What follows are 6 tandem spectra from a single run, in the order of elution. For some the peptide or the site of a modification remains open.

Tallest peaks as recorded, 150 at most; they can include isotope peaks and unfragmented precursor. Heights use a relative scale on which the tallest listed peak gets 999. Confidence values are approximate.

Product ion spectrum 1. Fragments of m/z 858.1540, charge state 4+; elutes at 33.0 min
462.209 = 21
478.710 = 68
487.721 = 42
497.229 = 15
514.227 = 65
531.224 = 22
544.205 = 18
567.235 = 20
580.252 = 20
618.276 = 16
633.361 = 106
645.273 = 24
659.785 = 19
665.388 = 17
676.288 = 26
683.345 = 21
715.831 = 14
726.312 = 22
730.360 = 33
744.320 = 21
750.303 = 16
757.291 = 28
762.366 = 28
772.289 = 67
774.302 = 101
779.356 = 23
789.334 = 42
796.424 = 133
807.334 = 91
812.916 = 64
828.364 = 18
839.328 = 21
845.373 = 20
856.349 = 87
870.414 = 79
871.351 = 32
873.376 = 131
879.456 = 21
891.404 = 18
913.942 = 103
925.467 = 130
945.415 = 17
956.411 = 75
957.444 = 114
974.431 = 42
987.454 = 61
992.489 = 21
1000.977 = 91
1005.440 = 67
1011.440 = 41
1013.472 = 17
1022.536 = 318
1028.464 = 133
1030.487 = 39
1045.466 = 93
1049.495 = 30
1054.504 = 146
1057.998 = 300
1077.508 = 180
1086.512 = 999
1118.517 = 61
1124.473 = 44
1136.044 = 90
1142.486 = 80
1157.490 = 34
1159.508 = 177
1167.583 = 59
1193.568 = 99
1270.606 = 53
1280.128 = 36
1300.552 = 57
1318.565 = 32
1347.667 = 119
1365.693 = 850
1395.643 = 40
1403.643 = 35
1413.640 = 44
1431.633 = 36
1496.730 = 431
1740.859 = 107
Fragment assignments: y6 (633.361), y7 (796.424), y8 (925.467), y9 (1054.504), y10 (1167.583), y12 (1365.693), y12++ (683.345), y13 (1496.730), y14++ (812.916), y15++ (870.414), y16++ (913.942), y17++ (957.444), y18++ (1000.977), y20++ (1057.998), y21++ (1086.512), y22++ (1136.044), b5 (531.224), b6 (645.273), b7 (774.302), b8 (873.376), b9 (974.431), b10 (1045.466), b11 (1159.508), y12-H2O (1347.667), y20-NH3++ (1049.495), y21-H2O++ (1077.508), y25-NH3++ (1270.606), b7-NH3 (757.291), b8-NH3 (856.349), b9-H2O (956.411), b11-NH3 (1142.486)
Assignment: MVGENNEVTANVGGGSSSN(deam)KMPTLEEYGTNLTK (95%)

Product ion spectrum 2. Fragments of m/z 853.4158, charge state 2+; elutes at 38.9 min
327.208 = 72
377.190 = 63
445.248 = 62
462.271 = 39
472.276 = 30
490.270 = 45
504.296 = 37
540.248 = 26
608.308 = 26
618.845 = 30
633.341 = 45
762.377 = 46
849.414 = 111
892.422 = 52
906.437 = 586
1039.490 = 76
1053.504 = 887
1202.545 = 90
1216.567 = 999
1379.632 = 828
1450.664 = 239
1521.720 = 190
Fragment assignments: y4 (504.296), y5 (633.341), y6 (762.377), y7 (849.414), y8 (906.437), y9 (1053.504), y10 (1216.567), y11 (1379.632), y12 (1450.664), y13 (1521.720), b4 (327.208), b5 (490.270), b11 (1202.545), a5 (462.271)
Assignment: ALAAYYFGSEEAMIR(me) (75%); or ALAAYYFGSEE(me)AMIR (5%)

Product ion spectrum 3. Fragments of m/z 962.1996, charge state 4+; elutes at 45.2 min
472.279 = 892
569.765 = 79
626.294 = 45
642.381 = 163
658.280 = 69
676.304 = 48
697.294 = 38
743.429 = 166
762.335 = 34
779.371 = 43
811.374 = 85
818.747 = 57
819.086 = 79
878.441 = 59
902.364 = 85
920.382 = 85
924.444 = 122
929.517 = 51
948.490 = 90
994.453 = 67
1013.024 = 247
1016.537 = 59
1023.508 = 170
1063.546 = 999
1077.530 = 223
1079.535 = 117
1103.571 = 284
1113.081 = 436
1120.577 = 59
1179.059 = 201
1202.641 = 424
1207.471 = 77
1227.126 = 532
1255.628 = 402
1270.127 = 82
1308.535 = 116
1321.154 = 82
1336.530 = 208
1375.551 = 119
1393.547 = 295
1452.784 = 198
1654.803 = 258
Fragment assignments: y4 (472.279), y6 (642.381), y7 (743.429), y8 (929.517), y9 (1016.537), y10 (1103.571), y11 (1202.641), y13 (1452.784), y17++ (948.490), y18++ (1013.024), y19++ (1063.546), y20++ (1113.081), y22++ (1227.126), y23++ (1255.628), b6 (676.304), b8 (920.382), b11 (1207.471), b12 (1336.530), b13 (1393.547), b6-H2O (658.280), b8-H2O (902.364), b13-H2O (1375.551), a12 (1308.535)
Assignment: EMSKAES(fo)ETGEEGPMVTESDIQHIVSSWTGIPVEK (65%); or EMSKAESET(fo)GEEGPMVTESDIQHIVSSWTGIPVEK (10%); or EMS(fo)KAESETGEEGPMVTESDIQHIVSSWTGIPVEK (5%)

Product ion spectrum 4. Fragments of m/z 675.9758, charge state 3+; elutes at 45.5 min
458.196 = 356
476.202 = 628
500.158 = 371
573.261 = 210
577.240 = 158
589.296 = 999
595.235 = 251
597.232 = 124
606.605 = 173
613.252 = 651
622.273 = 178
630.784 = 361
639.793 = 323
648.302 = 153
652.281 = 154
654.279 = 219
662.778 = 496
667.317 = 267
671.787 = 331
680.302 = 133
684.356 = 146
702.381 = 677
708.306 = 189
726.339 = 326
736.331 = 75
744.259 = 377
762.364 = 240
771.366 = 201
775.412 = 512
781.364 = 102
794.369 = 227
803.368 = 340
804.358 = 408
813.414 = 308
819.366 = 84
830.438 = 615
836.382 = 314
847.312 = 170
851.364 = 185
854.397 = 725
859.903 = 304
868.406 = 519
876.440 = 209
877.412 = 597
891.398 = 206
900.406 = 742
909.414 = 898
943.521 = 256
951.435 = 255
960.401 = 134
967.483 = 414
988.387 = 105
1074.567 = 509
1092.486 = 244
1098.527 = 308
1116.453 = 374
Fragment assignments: y4 (500.158), y5 (613.252), y6 (726.339), y7 (854.397), y8 (967.483), y9 (1098.527), y11++ (680.302), y13++ (803.368), y15++ (909.414), b6 (667.317), b7 (781.364), y5-H2O (595.235), y7-H2O (836.382), y11-CH4SO++ (648.302), y11-NH3++ (671.787), y13-H2O++ (794.369), y15-CH4SO++ (877.412), y15-H2O++ (900.406)
Assignment: AHPDVFNM(ox)MLQILEDGR plus an aluminium ion in place of three protons (+23.958 Da), site not determined (85%); or AHPDVFNMM(ox)LQILEDGR, carrying an aluminium ion in place of three protons (+23.958 Da) at an undetermined site (5%)

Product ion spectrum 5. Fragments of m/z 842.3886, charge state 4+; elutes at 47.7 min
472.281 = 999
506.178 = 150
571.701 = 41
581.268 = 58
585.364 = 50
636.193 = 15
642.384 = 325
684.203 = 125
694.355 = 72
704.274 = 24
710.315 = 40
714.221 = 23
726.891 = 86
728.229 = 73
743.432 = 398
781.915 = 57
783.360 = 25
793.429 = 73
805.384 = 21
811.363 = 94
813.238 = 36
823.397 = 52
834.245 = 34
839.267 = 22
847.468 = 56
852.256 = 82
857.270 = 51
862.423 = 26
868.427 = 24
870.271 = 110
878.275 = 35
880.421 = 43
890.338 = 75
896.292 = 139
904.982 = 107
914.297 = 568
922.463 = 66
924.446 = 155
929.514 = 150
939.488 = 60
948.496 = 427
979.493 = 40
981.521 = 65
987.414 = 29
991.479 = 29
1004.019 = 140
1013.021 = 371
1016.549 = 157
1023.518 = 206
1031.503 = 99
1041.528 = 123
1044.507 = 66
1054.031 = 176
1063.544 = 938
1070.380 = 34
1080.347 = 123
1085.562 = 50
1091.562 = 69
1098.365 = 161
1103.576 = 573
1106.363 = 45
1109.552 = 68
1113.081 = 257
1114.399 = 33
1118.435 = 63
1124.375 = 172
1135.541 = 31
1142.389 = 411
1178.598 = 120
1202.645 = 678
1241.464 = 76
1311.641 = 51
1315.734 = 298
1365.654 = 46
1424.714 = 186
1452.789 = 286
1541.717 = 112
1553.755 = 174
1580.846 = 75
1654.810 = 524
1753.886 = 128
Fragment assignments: y4 (472.281), y5 (585.364), y6 (642.384), y7 (743.432), y8 (929.514), y9 (1016.549), y10 (1103.576), y11 (1202.645), y12 (1315.734), y13 (1452.789), y13++ (726.891), y14 (1580.846), y15++ (847.468), y16++ (904.982), y17++ (948.496), y18++ (1013.021), y19++ (1063.544), y20++ (1113.081), y21++ (1178.598), b7 (728.229), b8 (857.270), b9 (914.297), b11 (1142.389), b12 (1241.464), y10-H2O (1085.562), y14-H2O++ (781.915), y17-H2O++ (939.488), y18-H2O++ (1004.019), y24-NH3++ (1311.641), b8-H2O (839.267), b9-H2O (896.292), b11-H2O (1124.375), a11 (1114.399)
Assignment: AESETGEEGPMVTESDIQHIVSSWTGIPVEK with an aluminium ion in place of three protons (+23.958 Da); the site is not settled (90%)

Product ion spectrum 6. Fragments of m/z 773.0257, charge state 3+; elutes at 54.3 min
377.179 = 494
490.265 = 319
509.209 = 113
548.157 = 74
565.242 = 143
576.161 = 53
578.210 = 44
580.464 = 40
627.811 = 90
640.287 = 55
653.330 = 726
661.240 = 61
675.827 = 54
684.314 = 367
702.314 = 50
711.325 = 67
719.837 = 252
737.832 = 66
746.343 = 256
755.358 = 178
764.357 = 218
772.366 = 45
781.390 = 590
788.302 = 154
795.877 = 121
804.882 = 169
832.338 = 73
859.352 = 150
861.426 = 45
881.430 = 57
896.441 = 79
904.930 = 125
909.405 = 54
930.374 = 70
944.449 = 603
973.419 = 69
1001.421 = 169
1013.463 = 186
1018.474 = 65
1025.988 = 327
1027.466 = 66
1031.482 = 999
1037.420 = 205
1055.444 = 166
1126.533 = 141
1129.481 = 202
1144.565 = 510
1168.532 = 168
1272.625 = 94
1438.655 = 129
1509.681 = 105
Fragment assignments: none
Assignment: unknown

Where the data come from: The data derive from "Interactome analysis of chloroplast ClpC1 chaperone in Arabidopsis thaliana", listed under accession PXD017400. Species: Arabidopsis thaliana. The enzyme used for digestion was trypsin. Analysis was carried out on Q Exactive.